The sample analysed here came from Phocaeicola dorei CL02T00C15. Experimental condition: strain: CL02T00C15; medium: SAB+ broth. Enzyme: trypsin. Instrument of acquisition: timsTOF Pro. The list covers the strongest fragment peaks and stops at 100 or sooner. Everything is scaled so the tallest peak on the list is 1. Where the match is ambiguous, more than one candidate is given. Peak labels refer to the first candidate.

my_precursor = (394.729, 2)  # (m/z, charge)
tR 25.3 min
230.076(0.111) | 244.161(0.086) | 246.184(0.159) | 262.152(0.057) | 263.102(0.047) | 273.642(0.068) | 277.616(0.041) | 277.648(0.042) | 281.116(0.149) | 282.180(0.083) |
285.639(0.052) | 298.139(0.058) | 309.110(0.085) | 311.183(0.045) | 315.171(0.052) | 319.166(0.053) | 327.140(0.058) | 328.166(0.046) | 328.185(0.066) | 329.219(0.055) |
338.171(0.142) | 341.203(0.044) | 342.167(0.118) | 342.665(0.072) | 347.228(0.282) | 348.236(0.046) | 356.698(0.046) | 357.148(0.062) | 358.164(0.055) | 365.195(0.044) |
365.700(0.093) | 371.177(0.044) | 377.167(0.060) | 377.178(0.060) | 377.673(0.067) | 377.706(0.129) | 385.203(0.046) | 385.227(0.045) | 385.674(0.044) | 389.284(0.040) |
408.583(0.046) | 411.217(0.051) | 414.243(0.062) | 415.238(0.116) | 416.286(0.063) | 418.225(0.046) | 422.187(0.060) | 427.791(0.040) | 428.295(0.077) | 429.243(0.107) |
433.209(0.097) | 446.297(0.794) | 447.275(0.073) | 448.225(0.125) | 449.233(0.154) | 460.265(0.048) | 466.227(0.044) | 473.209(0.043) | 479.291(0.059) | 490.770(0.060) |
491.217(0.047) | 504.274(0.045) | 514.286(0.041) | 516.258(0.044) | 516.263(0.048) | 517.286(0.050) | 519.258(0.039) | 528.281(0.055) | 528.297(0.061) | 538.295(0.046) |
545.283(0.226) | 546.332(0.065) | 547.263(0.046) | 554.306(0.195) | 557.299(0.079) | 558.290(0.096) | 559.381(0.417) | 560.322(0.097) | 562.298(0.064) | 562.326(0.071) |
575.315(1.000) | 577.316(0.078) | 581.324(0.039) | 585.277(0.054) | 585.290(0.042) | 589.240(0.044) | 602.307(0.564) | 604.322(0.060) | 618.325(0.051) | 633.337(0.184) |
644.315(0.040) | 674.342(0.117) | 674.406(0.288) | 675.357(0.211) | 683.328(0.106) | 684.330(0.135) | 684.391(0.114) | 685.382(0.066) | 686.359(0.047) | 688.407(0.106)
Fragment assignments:
y(2) 246.18
y(3) 347.23
y(4) 446.30
y(5) 559.38
y(6) 674.41
b(2) 230.08
y(3)-H2O 329.22
int. DIV 328.19
Peptide: NDIVTVK
Assignment confidence: high, 98%
Alternative assignments: n/a
Modifications: none; Cleavages seen: 5 of 6; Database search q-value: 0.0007